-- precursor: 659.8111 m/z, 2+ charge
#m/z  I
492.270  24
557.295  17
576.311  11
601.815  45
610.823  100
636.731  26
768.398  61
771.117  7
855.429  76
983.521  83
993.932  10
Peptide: S[Phospho]PAKSPNPSTPR
Estimated probability: 0.90
Runners-up: none found
Modified residues: phosphorylation on S1 | Chemical formula: C52H88N17O21P | Monoisotopic mass: 1317.6078 Da | Error: -0.1 ppm | Share of listed intensity explained: 81% | Bonds covered: 5 of 11 | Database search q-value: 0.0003 | Species: Homo sapiens | Precursor neutral mass: 1317.608 Da
Peak annotations: y9++ (492.270); y5+ (557.295); y11++ (576.311); precursor-H3PO4++ (610.823); y7+ (768.398); y8+ (855.429); y9+ (983.521)

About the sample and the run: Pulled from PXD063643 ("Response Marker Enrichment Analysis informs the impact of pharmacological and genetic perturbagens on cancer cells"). The sample comes from Homo sapiens. Sample conditions: strain: HL-60; material: acute myeloid leukaemia cell line cells; health: acute myeloid leukaemia; extract: phosphopeptide enrichment (TiO2). Digestion was done with trypsin. Instrument of acquisition: Q Exactive.